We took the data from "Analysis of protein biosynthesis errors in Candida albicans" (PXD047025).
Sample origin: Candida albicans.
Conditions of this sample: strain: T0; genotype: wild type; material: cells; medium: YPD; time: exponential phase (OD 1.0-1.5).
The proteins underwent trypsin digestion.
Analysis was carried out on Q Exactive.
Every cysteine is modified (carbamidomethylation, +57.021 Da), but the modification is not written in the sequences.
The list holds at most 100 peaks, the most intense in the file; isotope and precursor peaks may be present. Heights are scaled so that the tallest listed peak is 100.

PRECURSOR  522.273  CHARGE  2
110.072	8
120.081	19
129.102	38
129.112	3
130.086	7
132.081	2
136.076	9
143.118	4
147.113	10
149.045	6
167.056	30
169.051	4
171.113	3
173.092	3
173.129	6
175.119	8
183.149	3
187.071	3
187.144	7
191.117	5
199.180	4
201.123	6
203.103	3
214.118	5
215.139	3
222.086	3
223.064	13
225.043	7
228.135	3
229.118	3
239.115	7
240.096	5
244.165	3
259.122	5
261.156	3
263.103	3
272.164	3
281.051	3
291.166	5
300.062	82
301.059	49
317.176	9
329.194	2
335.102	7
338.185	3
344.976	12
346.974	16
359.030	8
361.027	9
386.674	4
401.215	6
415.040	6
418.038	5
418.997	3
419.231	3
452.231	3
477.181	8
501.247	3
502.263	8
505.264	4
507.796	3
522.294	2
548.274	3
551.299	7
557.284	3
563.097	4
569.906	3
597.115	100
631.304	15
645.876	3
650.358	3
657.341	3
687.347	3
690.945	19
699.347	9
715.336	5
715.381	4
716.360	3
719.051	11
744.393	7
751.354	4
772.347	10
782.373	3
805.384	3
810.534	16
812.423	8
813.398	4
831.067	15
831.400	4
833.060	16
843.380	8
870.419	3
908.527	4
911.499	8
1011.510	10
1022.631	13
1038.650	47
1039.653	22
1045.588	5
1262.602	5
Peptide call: EGLLETPER (probable, 90%)
Modified residues: none
Molecular formula: C44H74N12O17
Calculated monoisotopic mass: 1042.5295 Da
Share of listed intensity explained: 5%
Protein: GTP cyclohydrolase 1 (CAALFM_C504720CA, A0A1D8PP19)
Species: Candida albicans
Stretches of unproven order: E1-G2, P7-E8
Assigned peaks:
175.12: y(1)
401.22: y(3)
502.26: y(4)
631.30: y(5)
744.39: y(6)
187.07: b(2)
272.16: a(3)
Likely also present: THVNVVVIGHVDSGK [z=3] - y(1) 147.11, b(2) 239.12, y(3) 291.17, b(3) 338.19, y(5) 505.26, y(7) 699.35, y(8) 812.42, y(9) 911.50